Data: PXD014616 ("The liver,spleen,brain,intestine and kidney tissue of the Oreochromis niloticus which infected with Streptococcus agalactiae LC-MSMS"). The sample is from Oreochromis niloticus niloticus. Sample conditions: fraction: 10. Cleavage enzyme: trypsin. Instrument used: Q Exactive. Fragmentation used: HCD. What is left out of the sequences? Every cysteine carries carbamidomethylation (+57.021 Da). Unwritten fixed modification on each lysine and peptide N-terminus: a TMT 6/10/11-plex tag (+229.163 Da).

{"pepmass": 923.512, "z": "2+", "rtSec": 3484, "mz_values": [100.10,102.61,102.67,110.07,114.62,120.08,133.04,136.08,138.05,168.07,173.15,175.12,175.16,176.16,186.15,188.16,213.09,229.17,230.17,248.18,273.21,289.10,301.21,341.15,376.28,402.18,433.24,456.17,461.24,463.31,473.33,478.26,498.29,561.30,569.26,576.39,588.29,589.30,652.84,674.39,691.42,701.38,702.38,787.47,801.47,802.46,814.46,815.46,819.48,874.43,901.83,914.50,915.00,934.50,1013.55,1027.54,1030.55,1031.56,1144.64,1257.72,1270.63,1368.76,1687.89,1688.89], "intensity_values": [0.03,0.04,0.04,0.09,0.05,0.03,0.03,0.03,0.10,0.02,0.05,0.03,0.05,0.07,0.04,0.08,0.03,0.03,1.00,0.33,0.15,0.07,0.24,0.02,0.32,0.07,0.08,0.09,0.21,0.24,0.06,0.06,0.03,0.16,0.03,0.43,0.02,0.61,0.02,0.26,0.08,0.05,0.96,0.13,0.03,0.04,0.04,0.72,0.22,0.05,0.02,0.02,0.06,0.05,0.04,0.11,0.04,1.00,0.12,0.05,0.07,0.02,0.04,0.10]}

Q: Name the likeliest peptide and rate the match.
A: ACQLIPDQDLSK (99%)

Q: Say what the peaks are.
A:
133.04  imm C(cam)
213.09  int(PD)
230.17  intact tag
273.21  a(1)
289.10  int(CQ)
301.21  b(1)
341.15  int(PDQ)
376.28  y(1)
402.18  int(CQL)
433.24  a(2)
456.17  int(PDQD)
461.24  b(2)
463.31  y(2)
561.30  a(3)
569.26  int(PDQDL)
576.39  y(3)
589.30  b(3)
674.39  y(4)-NH3
691.42  y(4)
702.38  b(4)
787.47  a(5)
801.47  y(5)-H2O
802.46  y(5)-NH3
815.46  b(5)
819.48  y(5)
914.50  precursor-H2O(2+)
915.00  precursor-NH3(2+)
934.50  y(6)
1013.55  y(7)-H2O
1027.54  b(7)
1031.56  y(7)
1144.64  y(8)
1257.72  y(9)
1270.63  b(9)
1368.76  y(10)-NH3